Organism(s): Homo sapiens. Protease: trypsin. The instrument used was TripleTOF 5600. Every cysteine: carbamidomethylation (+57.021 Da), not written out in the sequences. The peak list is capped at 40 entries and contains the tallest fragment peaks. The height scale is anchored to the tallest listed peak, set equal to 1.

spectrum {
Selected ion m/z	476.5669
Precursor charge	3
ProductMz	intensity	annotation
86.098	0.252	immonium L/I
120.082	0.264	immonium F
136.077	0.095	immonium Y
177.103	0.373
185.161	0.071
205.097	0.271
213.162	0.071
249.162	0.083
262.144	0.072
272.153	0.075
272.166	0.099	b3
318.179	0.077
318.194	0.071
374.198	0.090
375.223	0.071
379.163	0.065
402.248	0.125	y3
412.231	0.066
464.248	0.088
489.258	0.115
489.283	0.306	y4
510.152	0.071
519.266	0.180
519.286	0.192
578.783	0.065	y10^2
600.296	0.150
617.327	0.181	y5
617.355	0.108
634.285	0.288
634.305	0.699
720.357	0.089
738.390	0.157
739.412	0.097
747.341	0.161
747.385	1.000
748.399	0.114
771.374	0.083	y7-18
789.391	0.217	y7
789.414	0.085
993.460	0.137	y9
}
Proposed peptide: SAIYGFGDQSNLR [99%]
Elemental formula: C62H94N18O21 | Precursor error: -3.7 ppm | Matched intensity: 27% | Backbone bonds with an ion: 6 of 12 | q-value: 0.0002 | Protein match: Saccharopine dehydrogenase-like oxidoreductase (SCCPDH, Q8NBX0) | Location: 199-211 | Organism: Homo sapiens | Order taken from the database: S1-I3, G5-F6, G7-D8, N11-R13